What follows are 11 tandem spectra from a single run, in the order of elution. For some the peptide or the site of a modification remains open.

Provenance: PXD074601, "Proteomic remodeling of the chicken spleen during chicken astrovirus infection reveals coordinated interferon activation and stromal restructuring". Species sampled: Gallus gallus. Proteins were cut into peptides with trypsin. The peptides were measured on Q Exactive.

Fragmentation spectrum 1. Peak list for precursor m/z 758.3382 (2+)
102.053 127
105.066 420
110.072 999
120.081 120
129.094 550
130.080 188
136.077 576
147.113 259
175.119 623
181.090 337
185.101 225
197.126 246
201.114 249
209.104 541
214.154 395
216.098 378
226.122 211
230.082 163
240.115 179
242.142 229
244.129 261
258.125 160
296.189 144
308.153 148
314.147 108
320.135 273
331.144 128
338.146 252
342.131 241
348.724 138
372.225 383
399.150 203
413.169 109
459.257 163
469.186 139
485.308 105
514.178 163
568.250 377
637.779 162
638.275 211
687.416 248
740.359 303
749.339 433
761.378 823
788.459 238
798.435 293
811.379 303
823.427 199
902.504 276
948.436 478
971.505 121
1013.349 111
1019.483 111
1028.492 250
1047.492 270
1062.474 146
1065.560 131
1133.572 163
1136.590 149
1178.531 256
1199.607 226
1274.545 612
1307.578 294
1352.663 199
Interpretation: HAEMVHAGFMTER
ID confidence: 0.90
Matched intensity: 31%; Backbone bonds with an ion: 6 of 12; From protein: Adenylyl cyclase-associated protein (CAP1, A0A1D5Q032); Protein's organism: Gallus gallus; Observed mass: 1514.662 Da; Order not fixed by the main ion series: H1-A2, A7-E12
Marked peaks:
102.053 127 unassigned
105.066 420 unassigned
110.072 999 imm H
120.081 120 imm F
129.094 550 unassigned
130.080 188 unassigned
136.077 576 unassigned
147.113 259 unassigned
175.119 623 y1
181.090 337 unassigned
185.101 225 unassigned
197.126 246 unassigned
201.114 249 unassigned
209.104 541 b2
214.154 395 unassigned
216.098 378 unassigned
226.122 211 unassigned
230.082 163 unassigned
240.115 179 unassigned
242.142 229 unassigned
244.129 261 unassigned
258.125 160 unassigned
296.189 144 unassigned
308.153 148 unassigned
314.147 108 unassigned
320.135 273 b3-H2O
331.144 128 unassigned
338.146 252 b3
342.131 241 unassigned
348.724 138 unassigned
372.225 383 unassigned
399.150 203 unassigned
413.169 109 unassigned
459.257 163 unassigned
469.186 139 b4
485.308 105 unassigned
514.178 163 unassigned
568.250 377 b5
637.779 162 unassigned
638.275 211 unassigned
687.416 248 unassigned
740.359 303 unassigned
749.339 433 precursor-H2O^2
761.378 823 unassigned
788.459 238 unassigned
798.435 293 unassigned
811.379 303 y7
823.427 199 unassigned
902.504 276 unassigned
948.436 478 y8
971.505 121 unassigned
1013.349 111 unassigned
1019.483 111 unassigned
1028.492 250 unassigned
1047.492 270 y9
1062.474 146 unassigned
1065.560 131 unassigned
1133.572 163 unassigned
1136.590 149 unassigned
1178.531 256 y10
1199.607 226 unassigned
1274.545 612 unassigned
1307.578 294 y11
1352.663 199 unassigned

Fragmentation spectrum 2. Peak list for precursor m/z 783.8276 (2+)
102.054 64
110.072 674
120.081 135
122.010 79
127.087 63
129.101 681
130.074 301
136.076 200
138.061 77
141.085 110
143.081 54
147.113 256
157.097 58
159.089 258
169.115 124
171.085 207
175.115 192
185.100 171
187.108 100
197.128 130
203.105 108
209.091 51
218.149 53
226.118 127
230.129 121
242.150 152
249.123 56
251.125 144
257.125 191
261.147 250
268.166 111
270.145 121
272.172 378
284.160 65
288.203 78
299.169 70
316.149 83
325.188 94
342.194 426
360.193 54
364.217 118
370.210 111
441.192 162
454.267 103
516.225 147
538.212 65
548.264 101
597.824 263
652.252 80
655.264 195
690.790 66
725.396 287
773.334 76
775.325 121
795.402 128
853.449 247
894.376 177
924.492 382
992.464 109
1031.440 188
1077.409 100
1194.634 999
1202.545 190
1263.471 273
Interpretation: TTVGEC(mmts)SYNEYPR at M+2
ID confidence: 0.65
Observed mass: 1565.641 Da (M+2 peak)
Marked peaks:
102.054 64 imm E
110.072 674 unassigned
120.081 135 unassigned
122.010 79 unassigned
127.087 63 unassigned
129.101 681 unassigned
130.074 301 unassigned
136.076 200 imm Y
138.061 77 unassigned
141.085 110 unassigned
143.081 54 unassigned
147.113 256 unassigned
157.097 58 unassigned
159.089 258 unassigned
169.115 124 unassigned
171.085 207 unassigned
175.115 192 unassigned
185.100 171 unassigned
187.108 100 unassigned
197.128 130 unassigned
203.105 108 b2
209.091 51 unassigned
218.149 53 unassigned
226.118 127 unassigned
230.129 121 unassigned
242.150 152 unassigned
249.123 56 unassigned
251.125 144 unassigned
257.125 191 unassigned
261.147 250 unassigned
268.166 111 unassigned
270.145 121 unassigned
272.172 378 y2
284.160 65 b3-H2O
288.203 78 unassigned
299.169 70 unassigned
316.149 83 unassigned
325.188 94 unassigned
342.194 426 unassigned
360.193 54 unassigned
364.217 118 unassigned
370.210 111 unassigned
441.192 162 unassigned
454.267 103 unassigned
516.225 147 unassigned
538.212 65 unassigned
548.264 101 unassigned
597.824 263 unassigned
652.252 80 unassigned
655.264 195 unassigned
690.790 66 unassigned
725.396 287 unassigned
773.334 76 unassigned
775.325 121 unassigned
795.402 128 unassigned
853.449 247 unassigned
894.376 177 unassigned
924.492 382 unassigned
992.464 109 unassigned
1031.440 188 unassigned
1077.409 100 y8
1194.634 999 unassigned
1202.545 190 unassigned
1263.471 273 y10

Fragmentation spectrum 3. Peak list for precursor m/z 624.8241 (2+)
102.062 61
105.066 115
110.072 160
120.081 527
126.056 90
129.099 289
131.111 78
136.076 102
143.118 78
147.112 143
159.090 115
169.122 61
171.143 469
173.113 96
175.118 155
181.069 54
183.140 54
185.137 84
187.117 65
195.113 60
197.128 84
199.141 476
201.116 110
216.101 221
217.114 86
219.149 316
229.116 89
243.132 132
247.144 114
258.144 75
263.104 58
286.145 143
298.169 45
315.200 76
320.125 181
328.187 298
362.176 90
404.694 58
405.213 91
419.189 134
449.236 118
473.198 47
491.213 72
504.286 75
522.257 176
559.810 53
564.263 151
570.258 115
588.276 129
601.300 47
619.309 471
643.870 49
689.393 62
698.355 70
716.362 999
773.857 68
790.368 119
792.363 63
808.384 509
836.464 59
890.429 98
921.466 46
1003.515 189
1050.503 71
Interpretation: VVEIPFN(deam)STNK
ID confidence: 0.90
Lower-ranked matches: VVEIPFNSTN(deam)K - 0.10
Positional isomers that this scan does not fully resolve.
Matched intensity: 26%; Backbone bonds with an ion: 6 of 10; From protein: Sodium/potassium-transporting ATPase subunit alpha-1 (ATP1A1, P09572); Protein's organism: Gallus gallus; Observed mass: 1247.634 Da; Order not fixed by the main ion series: P5-F6, S8-N10
Marked peaks under the best match:
102.062 61 unassigned
105.066 115 unassigned
110.072 160 unassigned
120.081 527 imm F
126.056 90 unassigned
129.099 289 unassigned
131.111 78 unassigned
136.076 102 unassigned
143.118 78 unassigned
147.112 143 y1
159.090 115 unassigned
169.122 61 unassigned
171.143 469 unassigned
173.113 96 unassigned
175.118 155 unassigned
181.069 54 unassigned
183.140 54 unassigned
185.137 84 unassigned
187.117 65 unassigned
195.113 60 unassigned
197.128 84 unassigned
199.141 476 b2
201.116 110 unassigned
216.101 221 unassigned
217.114 86 unassigned
219.149 316 unassigned
229.116 89 unassigned
243.132 132 unassigned
247.144 114 unassigned
258.144 75 unassigned
263.104 58 unassigned
286.145 143 unassigned
298.169 45 unassigned
315.200 76 unassigned
320.125 181 unassigned
328.187 298 b3
362.176 90 unassigned
404.694 58 y7^2
405.213 91 unassigned
419.189 134 unassigned
449.236 118 y4
473.198 47 unassigned
491.213 72 unassigned
504.286 75 unassigned
522.257 176 unassigned
559.810 53 unassigned
564.263 151 y5
570.258 115 unassigned
588.276 129 unassigned
601.300 47 unassigned
619.309 471 unassigned
643.870 49 unassigned
689.393 62 unassigned
698.355 70 unassigned
716.362 999 unassigned
773.857 68 unassigned
790.368 119 y7-H2O
792.363 63 unassigned
808.384 509 y7
836.464 59 unassigned
890.429 98 unassigned
921.466 46 y8
1003.515 189 unassigned
1050.503 71 y9

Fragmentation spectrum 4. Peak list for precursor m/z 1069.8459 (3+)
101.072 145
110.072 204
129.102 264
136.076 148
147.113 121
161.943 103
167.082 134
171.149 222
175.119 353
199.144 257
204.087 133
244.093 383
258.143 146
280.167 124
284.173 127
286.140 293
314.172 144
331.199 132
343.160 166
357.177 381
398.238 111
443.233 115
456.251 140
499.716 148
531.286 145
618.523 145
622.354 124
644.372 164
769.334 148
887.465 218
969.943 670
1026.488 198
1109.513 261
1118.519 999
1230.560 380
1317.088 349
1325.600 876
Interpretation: VVDQLAENTPSLPNHTETEQDQDLAGLDR at M+2
ID confidence: 0.75
Lower-ranked matches: VVDQLAEN(deam)TPSLPNHTETEQDQDLAGLDR at M+1 - 0.10
Either deamidation, or the instrument picked a heavier isotope.
From protein: Vir like m6A methyltransferase associated (VIRMA, A0A1D5PLG6); Protein's organism: Gallus gallus; Observed mass: 3206.516 Da (M+2 peak)
Marked peaks under the best match:
101.072 145 imm Q
110.072 204 imm H
129.102 264 unassigned
136.076 148 unassigned
147.113 121 unassigned
161.943 103 unassigned
167.082 134 unassigned
171.149 222 a2
175.119 353 y1
199.144 257 b2
204.087 133 unassigned
244.093 383 int. DQ
258.143 146 unassigned
280.167 124 unassigned
284.173 127 unassigned
286.140 293 int. TPS
314.172 144 b3
331.199 132 unassigned
343.160 166 int. VDQ
357.177 381 int. DQL
398.238 111 unassigned
443.233 115 unassigned
456.251 140 unassigned
499.716 148 unassigned
531.286 145 y5
618.523 145 unassigned
622.354 124 unassigned
644.372 164 y6
769.334 148 unassigned
887.465 218 y8
969.943 670 y17^2
1026.488 198 y18^2
1109.513 261 y20-H2O^2
1118.519 999 y20^2
1230.560 380 unassigned
1317.088 349 unassigned
1325.600 876 unassigned

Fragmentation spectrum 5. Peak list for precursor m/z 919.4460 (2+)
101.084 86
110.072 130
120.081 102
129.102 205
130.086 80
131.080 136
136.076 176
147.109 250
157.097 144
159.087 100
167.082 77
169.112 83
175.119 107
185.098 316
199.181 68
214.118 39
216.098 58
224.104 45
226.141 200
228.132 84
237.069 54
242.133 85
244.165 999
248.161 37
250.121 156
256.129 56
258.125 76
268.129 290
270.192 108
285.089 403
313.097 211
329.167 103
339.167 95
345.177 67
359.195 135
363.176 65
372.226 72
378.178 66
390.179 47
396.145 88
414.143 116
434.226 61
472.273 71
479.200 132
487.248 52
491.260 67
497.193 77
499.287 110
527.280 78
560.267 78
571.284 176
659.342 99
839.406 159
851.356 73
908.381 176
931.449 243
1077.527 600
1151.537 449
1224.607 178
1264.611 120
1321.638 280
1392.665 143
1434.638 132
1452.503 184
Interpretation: SAPSTAGLGYGSWEIDPK at M+2
ID confidence: 0.99
Matched intensity: 36%; Backbone bonds with an ion: 10 of 17; Observed mass: 1836.877 Da (M+2 peak); Order not fixed by the main ion series: S1-A2, S4-T5, G9-Y10, G11-E14, P17-K18
Marked peaks:
101.084 86 unassigned
110.072 130 unassigned
120.081 102 unassigned
129.102 205 y1-H2O
130.086 80 y1-NH3
131.080 136 a2
136.076 176 imm Y
147.109 250 unassigned
157.097 144 unassigned
159.087 100 unassigned
167.082 77 unassigned
169.112 83 unassigned
175.119 107 unassigned
185.098 316 unassigned
199.181 68 unassigned
214.118 39 unassigned
216.098 58 unassigned
224.104 45 unassigned
226.141 200 unassigned
228.132 84 a3
237.069 54 unassigned
242.133 85 unassigned
244.165 999 y2
248.161 37 unassigned
250.121 156 unassigned
256.129 56 b3
258.125 76 unassigned
268.129 290 unassigned
270.192 108 unassigned
285.089 403 unassigned
313.097 211 unassigned
329.167 103 unassigned
339.167 95 unassigned
345.177 67 unassigned
359.195 135 y3
363.176 65 unassigned
372.226 72 unassigned
378.178 66 unassigned
390.179 47 unassigned
396.145 88 unassigned
414.143 116 unassigned
434.226 61 unassigned
472.273 71 y4
479.200 132 unassigned
487.248 52 unassigned
491.260 67 unassigned
497.193 77 unassigned
499.287 110 unassigned
527.280 78 int. PSTAGL
560.267 78 unassigned
571.284 176 unassigned
659.342 99 unassigned
839.406 159 y16^2
851.356 73 unassigned
908.381 176 unassigned
931.449 243 y8
1077.527 600 unassigned
1151.537 449 y10
1224.607 178 unassigned
1264.611 120 y11
1321.638 280 y12
1392.665 143 y13
1434.638 132 unassigned
1452.503 184 unassigned

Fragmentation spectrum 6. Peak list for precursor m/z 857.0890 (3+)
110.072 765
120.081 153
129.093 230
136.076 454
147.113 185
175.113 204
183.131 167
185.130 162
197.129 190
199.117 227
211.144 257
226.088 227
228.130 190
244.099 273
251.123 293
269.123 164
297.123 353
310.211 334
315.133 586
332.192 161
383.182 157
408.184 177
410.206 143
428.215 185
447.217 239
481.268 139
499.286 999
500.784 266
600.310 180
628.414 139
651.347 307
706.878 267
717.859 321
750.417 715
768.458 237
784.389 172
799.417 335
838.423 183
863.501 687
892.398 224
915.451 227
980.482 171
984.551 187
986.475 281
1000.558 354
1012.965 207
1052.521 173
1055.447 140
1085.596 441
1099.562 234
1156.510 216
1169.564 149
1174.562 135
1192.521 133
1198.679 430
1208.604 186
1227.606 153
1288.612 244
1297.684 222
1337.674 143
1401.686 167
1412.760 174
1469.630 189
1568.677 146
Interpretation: GAYSYNHVYTPTDVHLVIEYAR at M+1
ID confidence: 0.90
Matched intensity: 30%; Backbone bonds with an ion: 8 of 21; From protein: Beta-hexosaminidase (HEXB, F1NTQ2); Protein's organism: Gallus gallus; Observed mass: 2568.245 Da (M+1 peak); Order not fixed by the main ion series: G1-V8, P11-D13, I18-R22
Marked peaks:
110.072 765 imm H
120.081 153 unassigned
129.093 230 unassigned
136.076 454 imm Y
147.113 185 unassigned
175.113 204 unassigned
183.131 167 unassigned
185.130 162 unassigned
197.129 190 unassigned
199.117 227 unassigned
211.144 257 unassigned
226.088 227 unassigned
228.130 190 unassigned
244.099 273 unassigned
251.123 293 unassigned
269.123 164 unassigned
297.123 353 unassigned
310.211 334 unassigned
315.133 586 unassigned
332.192 161 unassigned
383.182 157 unassigned
408.184 177 unassigned
410.206 143 unassigned
428.215 185 unassigned
447.217 239 unassigned
481.268 139 unassigned
499.286 999 unassigned
500.784 266 y8^2
600.310 180 unassigned
628.414 139 unassigned
651.347 307 y5
706.878 267 y12^2
717.859 321 unassigned
750.417 715 y6
768.458 237 unassigned
784.389 172 unassigned
799.417 335 unassigned
838.423 183 unassigned
863.501 687 y7
892.398 224 b8
915.451 227 unassigned
980.482 171 unassigned
984.551 187 unassigned
986.475 281 unassigned
1000.558 354 y8
1012.965 207 unassigned
1052.521 173 unassigned
1055.447 140 b9
1085.596 441 unassigned
1099.562 234 unassigned
1156.510 216 b10
1169.564 149 unassigned
1174.562 135 unassigned
1192.521 133 unassigned
1198.679 430 unassigned
1208.604 186 unassigned
1227.606 153 unassigned
1288.612 244 unassigned
1297.684 222 y11-H2O
1337.674 143 unassigned
1401.686 167 unassigned
1412.760 174 y12
1469.630 189 b13
1568.677 146 unassigned

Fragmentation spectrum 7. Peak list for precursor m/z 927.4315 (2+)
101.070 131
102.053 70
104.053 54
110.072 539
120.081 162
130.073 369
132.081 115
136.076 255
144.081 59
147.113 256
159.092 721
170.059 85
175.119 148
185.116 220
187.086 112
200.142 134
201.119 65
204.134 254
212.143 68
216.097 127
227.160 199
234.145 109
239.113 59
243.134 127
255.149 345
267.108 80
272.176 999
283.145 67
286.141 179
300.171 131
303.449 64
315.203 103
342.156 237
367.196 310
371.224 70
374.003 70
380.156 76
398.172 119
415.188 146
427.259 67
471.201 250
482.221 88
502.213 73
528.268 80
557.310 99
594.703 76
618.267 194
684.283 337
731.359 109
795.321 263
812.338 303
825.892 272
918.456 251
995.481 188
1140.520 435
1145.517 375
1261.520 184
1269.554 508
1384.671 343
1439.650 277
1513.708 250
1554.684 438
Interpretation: WLN(deam)GLESQIQSDDYGK
ID confidence: 0.90
Matched intensity: 51%; Backbone bonds with an ion: 10 of 15; From protein: Spectrin beta chain (SPTBN1, A0A1D5PJY1); Protein's organism: Gallus gallus; Observed mass: 1852.848 Da; Order not fixed by the main ion series: W1-L2, G4-L5, S7-I9, S11-D12
Marked peaks:
101.070 131 imm Q
102.053 70 imm E
104.053 54 unassigned
110.072 539 unassigned
120.081 162 unassigned
130.073 369 unassigned
132.081 115 unassigned
136.076 255 imm Y
144.081 59 unassigned
147.113 256 y1
159.092 721 imm W
170.059 85 unassigned
175.119 148 unassigned
185.116 220 unassigned
187.086 112 unassigned
200.142 134 unassigned
201.119 65 unassigned
204.134 254 y2
212.143 68 unassigned
216.097 127 int. SQ
227.160 199 unassigned
234.145 109 unassigned
239.113 59 unassigned
243.134 127 int. LE
255.149 345 unassigned
267.108 80 unassigned
272.176 999 a2
283.145 67 unassigned
286.141 179 int. LN(deam)G
300.171 131 b2
303.449 64 unassigned
315.203 103 unassigned
342.156 237 unassigned
367.196 310 y3
371.224 70 unassigned
374.003 70 unassigned
380.156 76 unassigned
398.172 119 b3-NH3
415.188 146 unassigned
427.259 67 unassigned
471.201 250 unassigned
482.221 88 y4
502.213 73 unassigned
528.268 80 unassigned
557.310 99 unassigned
594.703 76 unassigned
618.267 194 unassigned
684.283 337 y6
731.359 109 unassigned
795.321 263 y7-NH3
812.338 303 y7
825.892 272 y15-NH3^2
918.456 251 unassigned
995.481 188 unassigned
1140.520 435 y10
1145.517 375 unassigned
1261.520 184 unassigned
1269.554 508 y11
1384.671 343 unassigned
1439.650 277 y13
1513.708 250 unassigned
1554.684 438 y14

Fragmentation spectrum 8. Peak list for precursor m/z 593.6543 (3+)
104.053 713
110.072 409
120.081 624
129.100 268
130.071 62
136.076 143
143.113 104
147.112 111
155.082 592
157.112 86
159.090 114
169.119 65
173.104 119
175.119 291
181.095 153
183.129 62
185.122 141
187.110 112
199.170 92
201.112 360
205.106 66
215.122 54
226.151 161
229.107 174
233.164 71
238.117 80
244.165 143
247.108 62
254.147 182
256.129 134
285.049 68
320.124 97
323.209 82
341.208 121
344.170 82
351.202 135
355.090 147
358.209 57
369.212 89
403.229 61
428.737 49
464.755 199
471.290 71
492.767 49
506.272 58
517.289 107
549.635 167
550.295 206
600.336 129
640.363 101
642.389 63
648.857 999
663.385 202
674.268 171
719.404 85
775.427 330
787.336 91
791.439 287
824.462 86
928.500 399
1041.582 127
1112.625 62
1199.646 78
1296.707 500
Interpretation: MPPGVPSAIHQLFLDR at M+1
ID confidence: 0.99
Matched intensity: 62%; Backbone bonds with an ion: 12 of 15; From protein: Keratocan (PRELP, A0A8V1A1E8); Protein's organism: Gallus gallus; Observed mass: 1777.941 Da (M+1 peak); Order not fixed by the main ion series: P3-V5, L14-D15
Marked peaks:
104.053 713 imm M
110.072 409 imm H
120.081 624 imm F
129.100 268 unassigned
130.071 62 unassigned
136.076 143 unassigned
143.113 104 unassigned
147.112 111 unassigned
155.082 592 int. PG
157.112 86 unassigned
159.090 114 unassigned
169.119 65 unassigned
173.104 119 unassigned
175.119 291 y1
181.095 153 unassigned
183.129 62 unassigned
185.122 141 unassigned
187.110 112 unassigned
199.170 92 unassigned
201.112 360 unassigned
205.106 66 unassigned
215.122 54 unassigned
226.151 161 unassigned
229.107 174 unassigned
233.164 71 unassigned
238.117 80 int. PSA-H2O
244.165 143 unassigned
247.108 62 unassigned
254.147 182 unassigned
256.129 134 int. PSA
285.049 68 unassigned
320.124 97 unassigned
323.209 82 unassigned
341.208 121 unassigned
344.170 82 unassigned
351.202 135 int. PPGV
355.090 147 unassigned
358.209 57 unassigned
369.212 89 int. PSAI
403.229 61 y3
428.737 49 unassigned
464.755 199 y7^2
471.290 71 unassigned
492.767 49 unassigned
506.272 58 int. PSAIH
517.289 107 y14^3
549.635 167 y15^3
550.295 206 y4
600.336 129 y10^2
640.363 101 unassigned
642.389 63 unassigned
648.857 999 y11^2
663.385 202 y5
674.268 171 unassigned
719.404 85 unassigned
775.427 330 y14^2
787.336 91 unassigned
791.439 287 y6
824.462 86 unassigned
928.500 399 y7
1041.582 127 y8
1112.625 62 y9
1199.646 78 y10
1296.707 500 y11

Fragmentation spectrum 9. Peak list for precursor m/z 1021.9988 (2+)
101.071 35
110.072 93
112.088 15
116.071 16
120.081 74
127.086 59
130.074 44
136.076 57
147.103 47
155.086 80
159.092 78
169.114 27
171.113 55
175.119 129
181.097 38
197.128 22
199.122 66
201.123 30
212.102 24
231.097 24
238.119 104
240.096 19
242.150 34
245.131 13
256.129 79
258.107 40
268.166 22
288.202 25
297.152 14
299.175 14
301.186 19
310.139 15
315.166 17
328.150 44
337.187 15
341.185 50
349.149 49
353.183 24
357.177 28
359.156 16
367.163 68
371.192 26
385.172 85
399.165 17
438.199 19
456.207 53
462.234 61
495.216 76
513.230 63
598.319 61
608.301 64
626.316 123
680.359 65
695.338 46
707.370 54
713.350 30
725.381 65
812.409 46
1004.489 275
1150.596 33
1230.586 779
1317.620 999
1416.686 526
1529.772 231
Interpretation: GPTEQLVSPEPEVC(mmts)EILR at M+1
ID confidence: 0.99
Matched intensity: 78%; Backbone bonds with an ion: 9 of 17; From protein: Protein phosphatase 1B (PPM1B, A0A8V0ZE41); Protein's organism: Gallus gallus; Observed mass: 2041.983 Da (M+1 peak); Order not fixed by the main ion series: G1-T3, P9-E10, P11-I16
Marked peaks:
101.071 35 imm Q
110.072 93 unassigned
112.088 15 imm R-NH3
116.071 16 unassigned
120.081 74 unassigned
127.086 59 a2
130.074 44 unassigned
136.076 57 unassigned
147.103 47 unassigned
155.086 80 unassigned
159.092 78 unassigned
169.114 27 unassigned
171.113 55 unassigned
175.119 129 y1
181.097 38 unassigned
197.128 22 unassigned
199.122 66 unassigned
201.123 30 unassigned
212.102 24 unassigned
231.097 24 int. TE
238.119 104 b3-H2O
240.096 19 int. EQ-H2O
242.150 34 int. QL
245.131 13 unassigned
256.129 79 b3
258.107 40 int. EQ
268.166 22 unassigned
288.202 25 y2
297.152 14 unassigned
299.175 14 unassigned
301.186 19 unassigned
310.139 15 int. PTE-H2O
315.166 17 unassigned
328.150 44 int. PTE
337.187 15 unassigned
341.185 50 unassigned
349.149 49 unassigned
353.183 24 int. EQL-H2O
357.177 28 a4
359.156 16 int. TEQ
367.163 68 b4-H2O
371.192 26 int. EQL
385.172 85 b4
399.165 17 unassigned
438.199 19 unassigned
456.207 53 int. PTEQ
462.234 61 unassigned
495.216 76 b5-H2O
513.230 63 b5
598.319 61 a6
608.301 64 b6-H2O
626.316 123 b6
680.359 65 unassigned
695.338 46 unassigned
707.370 54 b7-H2O
713.350 30 unassigned
725.381 65 b7
812.409 46 b8
1004.489 275 y8
1150.596 33 unassigned
1230.586 779 y10
1317.620 999 y11
1416.686 526 y12
1529.772 231 y13

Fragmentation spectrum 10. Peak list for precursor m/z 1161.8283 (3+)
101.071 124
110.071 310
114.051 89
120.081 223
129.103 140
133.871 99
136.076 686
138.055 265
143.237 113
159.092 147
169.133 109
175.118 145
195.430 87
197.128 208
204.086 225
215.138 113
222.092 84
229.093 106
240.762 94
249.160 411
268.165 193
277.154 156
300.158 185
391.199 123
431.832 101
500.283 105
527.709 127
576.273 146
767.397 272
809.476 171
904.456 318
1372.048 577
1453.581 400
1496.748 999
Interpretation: YLNNAYAC(mmts)DEFSHTC(mmts)PADEEIVHTYASVAR at M+2
ID confidence: 0.60
Observed mass: 3482.463 Da (M+2 peak)
Marked peaks:
101.071 124 unassigned
110.071 310 imm H
114.051 89 unassigned
120.081 223 imm F
129.103 140 unassigned
133.871 99 unassigned
136.076 686 imm Y
138.055 265 unassigned
143.237 113 unassigned
159.092 147 unassigned
169.133 109 unassigned
175.118 145 y1
195.430 87 unassigned
197.128 208 unassigned
204.086 225 unassigned
215.138 113 unassigned
222.092 84 unassigned
229.093 106 int. NN
240.762 94 unassigned
249.160 411 a2
268.165 193 unassigned
277.154 156 b2
300.158 185 unassigned
391.199 123 b3
431.832 101 unassigned
500.283 105 unassigned
527.709 127 unassigned
576.273 146 b5
767.397 272 y7
809.476 171 unassigned
904.456 318 y8
1372.048 577 y24^2
1453.581 400 y25^2
1496.748 999 unassigned

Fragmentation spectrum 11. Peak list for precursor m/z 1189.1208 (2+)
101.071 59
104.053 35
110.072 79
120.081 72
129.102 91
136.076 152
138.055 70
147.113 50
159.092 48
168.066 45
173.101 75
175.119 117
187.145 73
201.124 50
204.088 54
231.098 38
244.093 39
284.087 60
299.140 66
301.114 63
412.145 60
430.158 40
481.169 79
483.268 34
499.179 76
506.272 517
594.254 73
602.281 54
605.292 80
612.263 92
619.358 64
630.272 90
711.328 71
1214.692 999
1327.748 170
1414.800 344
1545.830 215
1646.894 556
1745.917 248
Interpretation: EGDQSLVTMSLPVTANLIPSFR at M+2
ID confidence: 0.90
Matched intensity: 71%; Backbone bonds with an ion: 9 of 21; Observed mass: 2376.227 Da (M+2 peak); Order not fixed by the main ion series: E1-Q4, S5-L6, S10-L11, P12-L17, P19-F21
Marked peaks:
101.071 59 imm Q
104.053 35 imm M
110.072 79 unassigned
120.081 72 imm F
129.102 91 unassigned
136.076 152 unassigned
138.055 70 unassigned
147.113 50 unassigned
159.092 48 unassigned
168.066 45 unassigned
173.101 75 unassigned
175.119 117 y1
187.145 73 unassigned
201.124 50 int. SL
204.088 54 unassigned
231.098 38 unassigned
244.093 39 int. DQ
284.087 60 b3-H2O
299.140 66 unassigned
301.114 63 int. GDQ
412.145 60 b4-H2O
430.158 40 b4
481.169 79 unassigned
483.268 34 unassigned
499.179 76 b5-H2O
506.272 517 y4
594.254 73 unassigned
602.281 54 a6
605.292 80 unassigned
612.263 92 b6-H2O
619.358 64 y5
630.272 90 b6
711.328 71 b7-H2O
1214.692 999 y11
1327.748 170 unassigned
1414.800 344 y13
1545.830 215 y14
1646.894 556 y15
1745.917 248 unassigned